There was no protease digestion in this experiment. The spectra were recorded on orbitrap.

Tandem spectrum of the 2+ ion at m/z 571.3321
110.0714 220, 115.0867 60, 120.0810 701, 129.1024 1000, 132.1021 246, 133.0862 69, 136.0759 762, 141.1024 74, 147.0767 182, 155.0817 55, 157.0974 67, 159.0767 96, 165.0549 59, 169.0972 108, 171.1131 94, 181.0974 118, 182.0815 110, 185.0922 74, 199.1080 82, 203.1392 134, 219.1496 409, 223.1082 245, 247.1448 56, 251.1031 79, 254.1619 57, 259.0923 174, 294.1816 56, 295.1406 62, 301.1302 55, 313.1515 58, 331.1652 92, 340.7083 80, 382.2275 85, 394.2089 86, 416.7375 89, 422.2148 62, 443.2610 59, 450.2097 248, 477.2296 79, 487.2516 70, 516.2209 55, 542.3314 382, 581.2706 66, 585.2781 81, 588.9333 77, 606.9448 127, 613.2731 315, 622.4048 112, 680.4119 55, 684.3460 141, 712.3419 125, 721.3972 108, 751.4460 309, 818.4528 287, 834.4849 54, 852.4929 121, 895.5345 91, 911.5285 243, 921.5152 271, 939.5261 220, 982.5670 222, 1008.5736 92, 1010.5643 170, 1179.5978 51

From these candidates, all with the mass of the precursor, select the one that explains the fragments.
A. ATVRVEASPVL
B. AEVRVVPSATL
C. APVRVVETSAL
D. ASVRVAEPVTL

The answer is APVRVVETSAL, option C.

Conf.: 99%
Peak annotations:
| m/z | ion |
|---|---|
| 132.1021 | y1 |
| 203.1392 | y2 |
| 169.0972 | b2 |
| 622.4048 | b6 |
| 751.4460 | b7 |
| 852.4929 | b8 |
| 939.5261 | b9 |
| 1010.5643 | b10 |
| 834.4849 | b8-H2O |
| 921.5152 | b9-H2O |
| 141.1024 | a2 |
| 911.5285 | a9 |
| 982.5670 | a10 |